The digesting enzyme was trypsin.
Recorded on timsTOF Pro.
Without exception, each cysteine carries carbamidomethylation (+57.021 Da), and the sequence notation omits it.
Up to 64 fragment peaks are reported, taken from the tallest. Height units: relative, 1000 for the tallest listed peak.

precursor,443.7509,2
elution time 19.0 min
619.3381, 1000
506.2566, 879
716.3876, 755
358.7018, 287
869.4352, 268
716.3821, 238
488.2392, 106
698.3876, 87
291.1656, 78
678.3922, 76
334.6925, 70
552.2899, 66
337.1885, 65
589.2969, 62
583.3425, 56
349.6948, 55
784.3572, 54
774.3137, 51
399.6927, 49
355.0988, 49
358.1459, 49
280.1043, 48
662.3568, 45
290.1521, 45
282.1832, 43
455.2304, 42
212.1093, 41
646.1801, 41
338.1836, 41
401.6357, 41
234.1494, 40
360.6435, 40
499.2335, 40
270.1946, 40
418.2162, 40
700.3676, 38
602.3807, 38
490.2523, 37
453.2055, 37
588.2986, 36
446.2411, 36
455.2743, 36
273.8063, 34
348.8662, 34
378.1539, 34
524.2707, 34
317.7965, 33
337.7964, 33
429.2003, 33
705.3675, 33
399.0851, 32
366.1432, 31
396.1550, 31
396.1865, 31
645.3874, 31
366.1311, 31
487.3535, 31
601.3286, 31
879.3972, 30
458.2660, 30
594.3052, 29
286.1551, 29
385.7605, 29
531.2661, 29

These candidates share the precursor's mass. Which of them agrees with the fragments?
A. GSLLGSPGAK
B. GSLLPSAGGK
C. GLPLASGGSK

C; GLPLASGGSK. Match counts for b and y ions: 0 for A, 0 for B and 6 for C.

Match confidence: 0.95
What each peak is: 234.1494 y2, 291.1656 y3, 506.2566 y6, 619.3381 y7, 716.3876 y8, 358.7018 y8++, 488.2392 y6-H2O, 601.3286 y7-H2O, 698.3876 y8-H2O, 349.6948 y8-H2O++, 282.1832 int PLA